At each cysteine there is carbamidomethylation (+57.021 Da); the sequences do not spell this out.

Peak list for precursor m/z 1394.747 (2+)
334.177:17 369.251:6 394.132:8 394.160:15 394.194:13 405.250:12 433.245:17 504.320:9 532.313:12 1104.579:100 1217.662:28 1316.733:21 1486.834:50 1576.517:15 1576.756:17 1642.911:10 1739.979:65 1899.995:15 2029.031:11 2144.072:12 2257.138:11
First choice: YGIVVIDECPGVGIVLPQSFGNVSLR (prob. 90%)
Modified residues: only the fixed ones; Matched intensity: 85%; Protein match: Beta-glucuronidase (Gusb, P06760); Order not fixed by the main ion series: Y1-I3, I6-D7, G11-V12, G13-I14, P17-F20, G21-R26
Assigned peaks: 334.177 [b3], 369.251 [int(GIVV)], 405.250 [a4], 433.245 [b4], 504.320 [a5], 532.313 [b5], 1104.579 [y10], 1217.662 [y11], 1316.733 [y12], 1486.834 [y14], 1642.911 [y16], 1739.979 [y17], 1899.995 [y18], 2029.031 [y19], 2144.072 [b20], 2257.138 [y21]

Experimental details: The sample analysed here came from Rattus norvegicus. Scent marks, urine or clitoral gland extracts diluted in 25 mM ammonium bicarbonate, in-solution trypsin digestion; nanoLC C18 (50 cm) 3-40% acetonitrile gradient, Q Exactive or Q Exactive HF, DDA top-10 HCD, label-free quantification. Recorded for this sample: method: nanoLC-MS/MS, data-dependent acquisition, label-free. Digestion: trypsin.